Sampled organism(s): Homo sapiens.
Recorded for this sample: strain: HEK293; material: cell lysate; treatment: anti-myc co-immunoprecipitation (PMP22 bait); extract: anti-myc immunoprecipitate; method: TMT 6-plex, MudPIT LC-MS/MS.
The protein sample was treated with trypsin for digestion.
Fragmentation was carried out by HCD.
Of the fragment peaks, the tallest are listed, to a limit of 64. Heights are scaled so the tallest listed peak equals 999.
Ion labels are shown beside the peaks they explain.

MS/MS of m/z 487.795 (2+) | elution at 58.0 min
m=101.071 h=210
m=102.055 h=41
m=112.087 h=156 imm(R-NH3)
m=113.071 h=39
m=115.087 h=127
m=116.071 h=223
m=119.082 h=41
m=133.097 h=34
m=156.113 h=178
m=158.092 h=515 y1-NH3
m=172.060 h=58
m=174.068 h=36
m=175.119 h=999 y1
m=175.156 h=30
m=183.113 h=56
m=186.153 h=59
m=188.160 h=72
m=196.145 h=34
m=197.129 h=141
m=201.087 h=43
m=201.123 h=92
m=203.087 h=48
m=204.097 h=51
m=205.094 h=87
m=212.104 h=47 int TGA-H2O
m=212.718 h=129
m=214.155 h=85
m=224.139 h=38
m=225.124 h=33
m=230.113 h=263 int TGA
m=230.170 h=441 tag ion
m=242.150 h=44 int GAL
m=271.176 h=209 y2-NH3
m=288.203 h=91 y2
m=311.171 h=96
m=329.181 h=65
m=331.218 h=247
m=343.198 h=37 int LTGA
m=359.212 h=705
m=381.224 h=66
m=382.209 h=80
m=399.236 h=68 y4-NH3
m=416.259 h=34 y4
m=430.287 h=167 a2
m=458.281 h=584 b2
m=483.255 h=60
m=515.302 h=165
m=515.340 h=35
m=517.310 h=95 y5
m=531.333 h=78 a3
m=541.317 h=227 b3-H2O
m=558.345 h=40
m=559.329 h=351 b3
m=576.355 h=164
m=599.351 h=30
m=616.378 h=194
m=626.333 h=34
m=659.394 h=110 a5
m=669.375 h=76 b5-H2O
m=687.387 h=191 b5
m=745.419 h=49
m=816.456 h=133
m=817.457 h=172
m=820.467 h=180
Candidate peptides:
  (+229.16)-DLTGALR: 70%
  anything else: 30%
Observed mass: 973.575 Da